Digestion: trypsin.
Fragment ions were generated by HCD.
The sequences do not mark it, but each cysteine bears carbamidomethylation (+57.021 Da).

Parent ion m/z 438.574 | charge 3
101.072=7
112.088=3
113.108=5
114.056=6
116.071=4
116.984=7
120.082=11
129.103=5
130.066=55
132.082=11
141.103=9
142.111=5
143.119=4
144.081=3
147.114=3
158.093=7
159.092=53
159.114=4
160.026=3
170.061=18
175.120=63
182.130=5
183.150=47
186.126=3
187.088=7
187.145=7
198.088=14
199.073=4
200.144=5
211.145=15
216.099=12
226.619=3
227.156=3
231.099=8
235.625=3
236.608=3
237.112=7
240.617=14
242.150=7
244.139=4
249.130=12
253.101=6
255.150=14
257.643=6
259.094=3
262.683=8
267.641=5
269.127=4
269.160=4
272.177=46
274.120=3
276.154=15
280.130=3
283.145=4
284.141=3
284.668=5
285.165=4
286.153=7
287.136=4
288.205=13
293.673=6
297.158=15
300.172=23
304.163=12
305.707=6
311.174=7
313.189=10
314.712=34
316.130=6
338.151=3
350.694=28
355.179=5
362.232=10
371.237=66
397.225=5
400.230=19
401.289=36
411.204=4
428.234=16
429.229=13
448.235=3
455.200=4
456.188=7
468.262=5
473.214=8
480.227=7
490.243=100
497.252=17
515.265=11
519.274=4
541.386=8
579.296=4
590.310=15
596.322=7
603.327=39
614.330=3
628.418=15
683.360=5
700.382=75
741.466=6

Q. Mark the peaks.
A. 175.120 = y1 | 304.163 = y2 | 490.243 = y3 | 603.327 = y4 | 700.382 = y5 | 350.694 = y5++ | 400.230 = y6++ | 300.172 = b2 | 428.234 = b3 | 515.265 = b4 | 614.330 = b5 | 158.093 = y1-NH3 | 286.153 = y2-H2O | 287.136 = y2-NH3 | 473.214 = y3-NH3 | 237.112 = y3-NH3++ | 683.360 = y5-NH3 | 411.204 = b3-NH3 | 497.252 = b4-H2O | 596.322 = b5-H2O | 272.177 = a2 | 183.150 = PI-CO internal | 198.088 = QS-H2O internal | 211.145 = PI internal | 216.099 = QS internal | 242.150 = IQ internal | 316.130 = WE internal | 397.225 = PIW internal | 101.072 = imm. Q | 112.088 = imm. R-NH3 | 159.092 = imm. W

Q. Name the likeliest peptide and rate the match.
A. WIQSVPIWER (0.99)